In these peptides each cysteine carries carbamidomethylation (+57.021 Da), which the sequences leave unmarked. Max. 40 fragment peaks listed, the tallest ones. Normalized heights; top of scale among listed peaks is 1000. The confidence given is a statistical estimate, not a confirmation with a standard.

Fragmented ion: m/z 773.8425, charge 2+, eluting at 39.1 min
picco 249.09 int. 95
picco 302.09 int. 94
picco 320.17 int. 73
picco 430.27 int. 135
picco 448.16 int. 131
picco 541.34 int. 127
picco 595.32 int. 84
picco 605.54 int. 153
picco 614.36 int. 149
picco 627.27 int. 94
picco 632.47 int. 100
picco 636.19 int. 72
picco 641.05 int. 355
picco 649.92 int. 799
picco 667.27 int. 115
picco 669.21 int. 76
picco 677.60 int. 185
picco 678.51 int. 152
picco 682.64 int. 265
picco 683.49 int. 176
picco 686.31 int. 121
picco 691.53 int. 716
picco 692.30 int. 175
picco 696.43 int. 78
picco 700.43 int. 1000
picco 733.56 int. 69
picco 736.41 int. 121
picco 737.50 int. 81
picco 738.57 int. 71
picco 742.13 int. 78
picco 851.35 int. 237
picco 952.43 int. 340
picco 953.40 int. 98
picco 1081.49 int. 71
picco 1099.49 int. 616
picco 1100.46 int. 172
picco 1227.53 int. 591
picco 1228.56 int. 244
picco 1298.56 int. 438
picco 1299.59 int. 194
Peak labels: 249.09 y2 +TE | 320.17 y3 +A | 448.16 y4 +Q | 595.32 y5 +F | 696.43 y6 +T | 736.41 b6 | 851.35 b7 +D | 952.43 b8 +T | 1099.49 b9 +F | 1227.53 b10 +Q | 614.36 b10 2+ | 1298.56 b11 +A | 649.92 b11 2+ | 700.43 b12 2+ +T | 302.09 y3-H2O | 430.27 y4-H2O | 1081.49 b9-H2O | 953.40 b8 M+1 | 1100.46 b9 M+1 | 1228.56 b10 M+1 | 1299.59 b11 M+1
Likeliest peptide: HIEQNNDTFQATE
Reliability: 0.99
Mods: none
Theoretical neutral mass: 1545.6696 Da
Species: Mesomycoplasma hyopneumoniae
Observed mass: 1545.670 Da
Residues whose order the peaks leave open: H1-N6

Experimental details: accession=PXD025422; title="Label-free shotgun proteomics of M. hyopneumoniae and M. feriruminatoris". The study covers Mesomycoplasma hyopneumoniae 232 and Mycoplasma feriruminatoris. The sample: strain: 232; material: cells; medium: Hayflick medium without glucose with 0.5% sodium pyruvate; time: 48 h growth. Proteins were subjected to digestion with trypsin. Acquisition details: instrument LTQ Orbitrap Velos, fragmentation CID. Fragments were measured at unit resolution, so match them within 0.5 m/z.